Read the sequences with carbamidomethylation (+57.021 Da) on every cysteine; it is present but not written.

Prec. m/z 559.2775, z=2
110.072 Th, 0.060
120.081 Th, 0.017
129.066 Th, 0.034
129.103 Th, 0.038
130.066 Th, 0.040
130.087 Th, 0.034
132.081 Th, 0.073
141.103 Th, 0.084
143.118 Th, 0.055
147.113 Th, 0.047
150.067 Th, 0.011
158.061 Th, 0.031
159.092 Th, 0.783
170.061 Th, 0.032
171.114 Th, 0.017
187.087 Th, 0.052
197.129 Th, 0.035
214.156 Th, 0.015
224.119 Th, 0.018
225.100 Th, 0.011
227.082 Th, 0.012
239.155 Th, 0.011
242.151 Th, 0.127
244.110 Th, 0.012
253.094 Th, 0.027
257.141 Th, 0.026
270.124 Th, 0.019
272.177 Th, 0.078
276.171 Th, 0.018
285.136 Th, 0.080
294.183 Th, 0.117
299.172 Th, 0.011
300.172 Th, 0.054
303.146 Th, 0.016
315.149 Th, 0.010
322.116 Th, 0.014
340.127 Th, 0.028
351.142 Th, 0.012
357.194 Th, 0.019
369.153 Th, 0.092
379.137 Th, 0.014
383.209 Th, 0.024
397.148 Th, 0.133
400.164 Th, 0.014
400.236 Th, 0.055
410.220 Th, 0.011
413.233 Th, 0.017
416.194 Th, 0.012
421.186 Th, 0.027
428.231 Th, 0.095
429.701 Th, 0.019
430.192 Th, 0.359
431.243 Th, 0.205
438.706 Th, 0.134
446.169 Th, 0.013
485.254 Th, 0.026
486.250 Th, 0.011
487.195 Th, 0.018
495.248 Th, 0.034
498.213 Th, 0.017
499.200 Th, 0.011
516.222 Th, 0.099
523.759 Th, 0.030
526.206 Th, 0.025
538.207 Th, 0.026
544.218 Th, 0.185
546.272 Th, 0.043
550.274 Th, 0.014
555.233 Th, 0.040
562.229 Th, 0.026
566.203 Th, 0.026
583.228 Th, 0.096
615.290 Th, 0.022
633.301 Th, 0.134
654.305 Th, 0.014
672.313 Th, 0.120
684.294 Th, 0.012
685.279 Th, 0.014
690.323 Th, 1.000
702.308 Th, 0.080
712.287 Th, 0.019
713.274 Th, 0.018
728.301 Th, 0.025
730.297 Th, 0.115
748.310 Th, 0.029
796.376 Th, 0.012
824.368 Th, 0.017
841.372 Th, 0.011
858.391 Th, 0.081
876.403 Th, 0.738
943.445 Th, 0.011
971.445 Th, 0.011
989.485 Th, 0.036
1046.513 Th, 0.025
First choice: AGLWGSDHFK (99%)
Modified residues: none
Molecular formula: C52H72N14O14
Monoisotopic mass: 1116.5352 Da
Precursor mass error: +4.7 ppm
Source protein: Visual system homeobox 1 (VSX1, Q9NZR4)
Organism: Homo sapiens
Observed mass: 1116.540 Da
Residues the ladder does not order: none
Ions assigned: 110.072 immonium H; 120.081 immonium F; 129.066 b2; 129.103 y1-H2O; 130.087 y1-NH3; 143.118 int(GL-CO); 147.113 y1; 159.092 immonium W; 171.114 int(GL); 214.156 a3; 225.100 int(DH-CO); 242.151 b3; 244.110 int(WG); 253.094 int(DH); 257.141 int(HF-CO); 272.177 int(LW-CO); 276.171 y2-H2O; 285.136 int(HF); 294.183 y2; 300.172 int(LW); 322.116 int(SDH-H2O); 340.127 int(SDH); 357.194 int(GLW); 397.148 int(GSDH); 400.164 int(DHF); 400.236 a4; 410.220 b4-H2O; 413.233 y3-H2O; 428.231 b4; 429.701 y7-H2O++; 430.192 y7-NH3++; 431.243 y3; 438.706 y7++; 446.169 int(WGSD); 485.254 b5; 487.195 int(SDHF); 495.248 y8++; 523.759 y9++; 546.272 y4; 550.274 precursor-H2O++; 615.290 y5-H2O; 633.301 y5; 672.313 y6-H2O; 690.323 y6; 796.376 a8; 824.368 b8; 858.391 y7-H2O; 876.403 y7; 943.445 a9; 971.445 b9; 989.485 y8; 1046.513 y9

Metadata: This one is from Homo sapiens. Fragmentation mode: HCD.